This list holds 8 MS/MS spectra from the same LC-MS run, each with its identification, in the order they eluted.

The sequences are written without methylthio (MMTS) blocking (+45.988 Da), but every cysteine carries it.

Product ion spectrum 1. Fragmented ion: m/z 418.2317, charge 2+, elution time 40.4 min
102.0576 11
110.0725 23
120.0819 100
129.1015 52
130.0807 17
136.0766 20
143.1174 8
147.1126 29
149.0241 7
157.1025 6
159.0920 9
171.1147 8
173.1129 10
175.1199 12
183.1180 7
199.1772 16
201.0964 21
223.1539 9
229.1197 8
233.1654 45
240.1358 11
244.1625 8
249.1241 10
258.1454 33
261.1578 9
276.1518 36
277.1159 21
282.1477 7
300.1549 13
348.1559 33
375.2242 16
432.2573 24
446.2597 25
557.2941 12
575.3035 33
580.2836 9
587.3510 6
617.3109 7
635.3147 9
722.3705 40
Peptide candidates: {"IFEAVEK": 0.99}
Precursor error: +0.2 ppm
Neutral mass: 834.449 Da
Peak labels: {"120.0819": "imm(F)", "129.1015": "y1-H2O", "233.1654": "a2", "722.3705": "y6", "276.1518": "y2", "258.1454": "y2-H2O", "348.1559": "int. FEA", "575.3035": "y5", "147.1126": "y1", "446.2597": "y4", "277.1159": "int. FE", "375.2242": "y3", "300.1549": "int. EAV", "557.2941": "y5-H2O", "249.1241": "int. FE-CO", "261.1578": "b2", "229.1197": "int. VE"}

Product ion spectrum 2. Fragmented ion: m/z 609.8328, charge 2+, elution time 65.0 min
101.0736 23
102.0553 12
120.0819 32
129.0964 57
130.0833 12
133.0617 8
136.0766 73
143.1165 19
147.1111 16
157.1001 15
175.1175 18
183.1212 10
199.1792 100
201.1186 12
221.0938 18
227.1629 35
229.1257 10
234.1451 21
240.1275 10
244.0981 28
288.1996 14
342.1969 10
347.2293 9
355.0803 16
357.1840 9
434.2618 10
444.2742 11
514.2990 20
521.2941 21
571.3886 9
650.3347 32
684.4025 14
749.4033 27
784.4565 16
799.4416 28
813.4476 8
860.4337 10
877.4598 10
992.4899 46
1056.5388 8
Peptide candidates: {"LLDQVESSLSK": 0.99}
Precursor error: +0.6 ppm
Protein: Nucleic acid binding protein (KY290_030138, A0ABQ7UPQ4)
Position in protein: 32-42
Protein's organism: Solanum tuberosum
Neutral mass: 1217.651 Da
Peak labels: {"199.1792": "a2", "992.4899": "y9", "650.3347": "y6", "749.4033": "y7", "521.2941": "y5", "234.1451": "y2", "147.1111": "y1", "102.0553": "imm(E)", "434.2618": "y4", "877.4598": "y8", "860.4337": "y8-NH3", "347.2293": "y3"}

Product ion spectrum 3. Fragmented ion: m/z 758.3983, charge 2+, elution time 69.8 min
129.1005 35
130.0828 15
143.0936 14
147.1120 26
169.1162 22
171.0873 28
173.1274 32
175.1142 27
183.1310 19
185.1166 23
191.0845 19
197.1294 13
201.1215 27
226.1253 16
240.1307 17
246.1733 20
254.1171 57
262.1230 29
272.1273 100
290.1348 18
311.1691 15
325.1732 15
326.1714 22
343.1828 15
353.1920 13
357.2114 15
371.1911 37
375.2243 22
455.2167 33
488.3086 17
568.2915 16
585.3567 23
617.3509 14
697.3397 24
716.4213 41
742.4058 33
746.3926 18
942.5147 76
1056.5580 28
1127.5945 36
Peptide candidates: {"STTVANPVEEIEVK": 0.99}
Precursor error: -0.5 ppm
Neutral mass: 1514.782 Da
Peak labels: {"272.1273": "b3-H2O", "942.5147": "y8", "371.1911": "b4-H2O", "1127.5945": "y10", "455.2167": "int. PVEE", "1056.5580": "y9", "147.1120": "y1", "697.3397": "int. PVEEIE", "375.2243": "y3", "326.1714": "int. PVE", "290.1348": "b3", "746.3926": "y6", "488.3086": "y4", "311.1691": "int. NPV", "357.2114": "y3-H2O", "617.3509": "y5"}

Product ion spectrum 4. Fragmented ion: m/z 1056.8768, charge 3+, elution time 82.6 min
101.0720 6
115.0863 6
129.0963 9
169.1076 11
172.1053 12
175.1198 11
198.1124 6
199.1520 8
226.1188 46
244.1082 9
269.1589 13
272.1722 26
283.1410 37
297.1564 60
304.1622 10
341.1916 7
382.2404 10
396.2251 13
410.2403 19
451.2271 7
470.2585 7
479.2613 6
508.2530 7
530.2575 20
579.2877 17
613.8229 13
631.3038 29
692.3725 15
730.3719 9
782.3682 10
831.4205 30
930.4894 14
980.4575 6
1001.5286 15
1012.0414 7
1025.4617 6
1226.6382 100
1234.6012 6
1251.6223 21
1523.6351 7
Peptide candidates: {"LINEPVEGEGNVPGQPAGAIPQAVTVTPEER": 0.90}
Precursor error: -0.4 ppm
Neutral mass: 3167.609 Da
Peak labels: {"1226.6382": "y11", "297.1564": "int. QPA", "226.1188": "int. QP", "283.1410": "int. PGQ", "831.4205": "y7", "631.3038": "y5", "1251.6223": "b12", "530.2575": "y4", "410.2403": "int. AIPQ", "1001.5286": "y9", "930.4894": "y8", "396.2251": "int. PQAV", "613.8229": "y11++", "175.1198": "y1", "304.1622": "y2", "730.3719": "y6", "508.2530": "int. PGQPAG", "451.2271": "int. PGQPA", "470.2585": "b4", "101.0720": "imm(Q)", "1234.6012": "b12-NH3"}

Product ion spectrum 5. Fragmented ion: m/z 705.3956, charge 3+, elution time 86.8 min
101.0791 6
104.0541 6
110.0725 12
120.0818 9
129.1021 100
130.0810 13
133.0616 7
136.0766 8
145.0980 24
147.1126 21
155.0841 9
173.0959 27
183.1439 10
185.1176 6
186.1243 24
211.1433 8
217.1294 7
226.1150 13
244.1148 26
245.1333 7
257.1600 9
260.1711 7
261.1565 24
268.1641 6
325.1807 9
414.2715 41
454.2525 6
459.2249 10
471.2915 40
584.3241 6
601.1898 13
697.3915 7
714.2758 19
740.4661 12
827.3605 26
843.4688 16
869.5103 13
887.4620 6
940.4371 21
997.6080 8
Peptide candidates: {"TAAGKPFVDVMKEGGVLPGIK": 0.90}
Precursor error: +2.1 ppm
Neutral mass: 2113.165 Da
Peak labels: {"129.1021": "y1-H2O", "414.2715": "y4", "145.0980": "a2", "147.1126": "y1", "843.4688": "y16++", "869.5103": "y9", "740.4661": "y8", "459.2249": "int. PFVD", "155.0841": "b2-H2O", "120.0818": "imm(F)", "257.1600": "int. AGK", "997.6080": "y10", "104.0541": "imm(M)", "887.4620": "b9", "268.1641": "int. LPG"}

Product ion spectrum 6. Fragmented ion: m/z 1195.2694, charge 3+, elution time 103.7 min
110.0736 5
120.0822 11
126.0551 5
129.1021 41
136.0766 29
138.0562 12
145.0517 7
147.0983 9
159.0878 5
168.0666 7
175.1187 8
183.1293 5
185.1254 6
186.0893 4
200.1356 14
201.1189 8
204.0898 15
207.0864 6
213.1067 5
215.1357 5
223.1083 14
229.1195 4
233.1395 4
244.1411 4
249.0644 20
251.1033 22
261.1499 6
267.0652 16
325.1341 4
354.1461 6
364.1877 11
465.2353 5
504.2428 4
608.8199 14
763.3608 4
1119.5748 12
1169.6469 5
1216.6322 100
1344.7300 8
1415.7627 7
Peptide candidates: {"SYITGYQASKDDITVYSYLAKPPSAEYVNALR": 0.90}
Precursor error: -0.5 ppm
Neutral mass: 3582.786 Da
Peak labels: {"1216.6322": "y11", "136.0766": "imm(Y)", "251.1033": "b2", "608.8199": "y11++", "223.1083": "a2", "1119.5748": "y10", "364.1877": "b3", "1344.7300": "y12", "175.1187": "y1", "1415.7627": "y13", "465.2353": "b4", "186.0893": "int. NA", "763.3608": "b14-H2O++", "229.1195": "int. DI", "504.2428": "b5-H2O"}

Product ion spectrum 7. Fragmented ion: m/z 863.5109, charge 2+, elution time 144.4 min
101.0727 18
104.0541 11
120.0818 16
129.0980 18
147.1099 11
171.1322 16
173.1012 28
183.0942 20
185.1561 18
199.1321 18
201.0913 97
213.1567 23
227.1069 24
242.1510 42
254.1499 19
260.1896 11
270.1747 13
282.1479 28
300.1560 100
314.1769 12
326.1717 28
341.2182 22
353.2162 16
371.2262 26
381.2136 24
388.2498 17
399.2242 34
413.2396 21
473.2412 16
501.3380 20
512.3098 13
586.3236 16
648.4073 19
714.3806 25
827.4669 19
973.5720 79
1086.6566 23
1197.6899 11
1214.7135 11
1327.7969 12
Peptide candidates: {"EAVVLQLPEVFLQIK": 0.99}
Precursor error: -0.2 ppm
Neutral mass: 1725.007 Da
Peak labels: {"300.1560": "b3", "973.5720": "y8", "242.1510": "int. LQ", "399.2242": "b4", "282.1479": "b3-H2O", "326.1717": "int. PEV", "371.2262": "y3-NH3", "714.3806": "int. PEVFLQ", "381.2136": "b4-H2O", "1086.6566": "y9", "341.2182": "int. VLQ", "501.3380": "y4", "648.4073": "y5", "473.2412": "int. PEVF", "586.3236": "int. PEVFL", "120.0818": "imm(F)", "512.3098": "b5", "1327.7969": "y11", "147.1099": "y1", "1214.7135": "y10", "1197.6899": "y10-NH3"}

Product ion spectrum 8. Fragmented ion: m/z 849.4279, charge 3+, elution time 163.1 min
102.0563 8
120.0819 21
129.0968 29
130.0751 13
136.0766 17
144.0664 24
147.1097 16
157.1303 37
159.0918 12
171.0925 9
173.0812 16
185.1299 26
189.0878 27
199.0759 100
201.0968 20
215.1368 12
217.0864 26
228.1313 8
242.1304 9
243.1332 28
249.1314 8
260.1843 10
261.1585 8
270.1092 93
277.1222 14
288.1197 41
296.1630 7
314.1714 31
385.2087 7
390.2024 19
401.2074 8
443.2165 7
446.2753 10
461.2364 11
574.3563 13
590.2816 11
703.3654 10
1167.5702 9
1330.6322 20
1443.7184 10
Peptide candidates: {"DTAIEAIEFLIYDEAYDKWIK": 0.90}
Precursor error: -0.4 ppm
Neutral mass: 2545.262 Da
Peak labels: {"270.1092": "b3-H2O", "288.1197": "b3", "314.1714": "int. AIE", "189.0878": "a2", "120.0819": "imm(F)", "1330.6322": "y10", "390.2024": "int. IEF", "136.0766": "imm(Y)", "159.0918": "imm(W)", "1443.7184": "y11", "446.2753": "y3", "1167.5702": "y9", "102.0563": "imm(E)", "401.2074": "b4", "443.2165": "int. EAIE", "296.1630": "int. AIE-H2O", "385.2087": "int. AIEA"}

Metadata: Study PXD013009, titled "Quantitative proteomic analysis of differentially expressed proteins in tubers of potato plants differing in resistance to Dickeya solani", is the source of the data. Sampled organism(s): Solanum tuberosum. The study compares tuber proteomes of potato cultivars and diploid Solanum hybrid clones that are highly resistant or susceptible to the soft-rot bacterium Dickeya solani. Tubers were wounded and inoculated with bacteria, mock-inoculated with water, or left intact, and sampled 8 hours later for label-free proteomics. Experimental condition: material: tuber tissue. Digestion protease: trypsin. MS used: Q Exactive.